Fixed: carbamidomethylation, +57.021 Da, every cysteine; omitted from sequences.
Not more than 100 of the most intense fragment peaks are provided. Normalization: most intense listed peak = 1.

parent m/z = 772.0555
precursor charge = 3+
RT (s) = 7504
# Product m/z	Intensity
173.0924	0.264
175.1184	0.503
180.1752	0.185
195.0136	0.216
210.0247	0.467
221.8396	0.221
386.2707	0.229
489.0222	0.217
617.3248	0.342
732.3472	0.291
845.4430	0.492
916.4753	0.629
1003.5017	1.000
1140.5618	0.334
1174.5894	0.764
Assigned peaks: 175.1184 = y1 +R, 617.3248 = y5, 732.3472 = y6 +D, 845.4430 = y7 +L, 916.4753 = y8 +A, 1003.5017 = y9 +S, 1140.5618 = y10 +H, 173.0924 = b2 +AT, 1174.5894 = b11
Proposed peptides: {"ATTNMTVRDAIHSALDEELAR": 0.90}
Modifications: none
Precursor error: +2.7 ppm
Matched intensity: 75%
Measured neutral mass: 2313.145 Da
Termini: one end was not made by the enzyme

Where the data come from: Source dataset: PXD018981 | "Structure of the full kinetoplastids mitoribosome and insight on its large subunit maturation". Species in the dataset: Leishmania tarentolae and Trypanosoma cruzi cruzi. Digestion of the proteins employed trypsin. Measured on Q Exactive.